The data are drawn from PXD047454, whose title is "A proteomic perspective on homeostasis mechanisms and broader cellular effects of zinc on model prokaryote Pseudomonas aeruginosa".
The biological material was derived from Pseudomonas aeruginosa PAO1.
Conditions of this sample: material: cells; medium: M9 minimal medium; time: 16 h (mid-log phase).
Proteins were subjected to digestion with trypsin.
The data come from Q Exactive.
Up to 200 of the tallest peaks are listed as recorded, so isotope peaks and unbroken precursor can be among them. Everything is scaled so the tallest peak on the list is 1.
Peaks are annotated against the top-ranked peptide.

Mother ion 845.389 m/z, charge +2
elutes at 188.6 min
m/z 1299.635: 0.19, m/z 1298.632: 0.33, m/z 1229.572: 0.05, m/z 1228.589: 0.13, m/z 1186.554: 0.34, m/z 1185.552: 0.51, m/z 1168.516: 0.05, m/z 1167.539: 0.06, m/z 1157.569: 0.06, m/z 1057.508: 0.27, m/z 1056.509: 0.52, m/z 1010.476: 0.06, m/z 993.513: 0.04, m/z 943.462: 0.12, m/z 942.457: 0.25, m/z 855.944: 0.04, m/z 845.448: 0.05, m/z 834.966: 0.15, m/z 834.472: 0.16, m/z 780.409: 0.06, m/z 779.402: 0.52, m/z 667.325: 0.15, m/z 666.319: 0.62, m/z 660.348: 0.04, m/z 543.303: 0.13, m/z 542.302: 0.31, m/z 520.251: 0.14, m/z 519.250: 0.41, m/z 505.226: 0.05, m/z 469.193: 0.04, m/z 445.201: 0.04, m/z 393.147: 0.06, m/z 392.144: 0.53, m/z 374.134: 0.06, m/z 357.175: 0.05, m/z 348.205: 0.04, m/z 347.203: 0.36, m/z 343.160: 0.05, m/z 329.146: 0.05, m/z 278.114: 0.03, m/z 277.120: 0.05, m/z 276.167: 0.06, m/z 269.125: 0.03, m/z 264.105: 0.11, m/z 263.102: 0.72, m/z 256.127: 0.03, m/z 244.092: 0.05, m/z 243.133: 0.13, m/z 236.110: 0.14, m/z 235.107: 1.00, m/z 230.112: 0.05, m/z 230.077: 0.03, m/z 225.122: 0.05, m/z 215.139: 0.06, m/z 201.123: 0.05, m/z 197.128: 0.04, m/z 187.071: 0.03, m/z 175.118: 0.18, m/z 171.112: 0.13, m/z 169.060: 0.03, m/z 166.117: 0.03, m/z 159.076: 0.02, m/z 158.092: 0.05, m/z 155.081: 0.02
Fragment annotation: 175.118 -> y1 +R | 276.167 -> y2 +T | 347.203 -> y3 +A | 519.250 -> y5 +GD | 666.319 -> y6 +F | 779.402 -> y7 +L | 942.457 -> y8 +Y | 1056.509 -> y9 +N | 1185.552 -> y10 +E | 1298.632 -> y11 +L | 263.102 -> b2 +DF | 392.144 -> b3 +E | 505.226 -> b4 +L | 158.092 -> y1-NH3 | 445.201 -> y4-NH3 | 1167.539 -> y10-H2O | 1168.516 -> y10-NH3 | 374.134 -> b3-H2O | 235.107 -> a2 | 159.076 -> internal DA-CO | 187.071 -> internal DA | 215.139 -> internal EL-CO | 225.122 -> internal EL-H2O | 243.133 -> internal EL | 244.092 -> internal EN | 277.120 -> internal FE | 278.114 -> internal NY | 357.175 -> internal LEN | 236.110 -> a2 isotope | 264.105 -> b2 isotope | 348.205 -> y3 isotope | 393.147 -> b3 isotope | 520.251 -> y5 isotope | 667.325 -> y6 isotope | 780.409 -> y7 isotope | 943.462 -> y8 isotope | 1057.508 -> y9 isotope | 1186.554 -> y10 isotope | 1299.635 -> y11 isotope
Call: DFELENYLFGDATR
Match confidence: 99%
Modified residues: none
Elemental formula: C76H108N18O26
Matched intensity: 82%
Bonds covered: 11 of 13
Taxon: Pseudomonas aeruginosa
Neutral mass: 1688.763 Da
Order taken from the database: D1-F2, G10-D11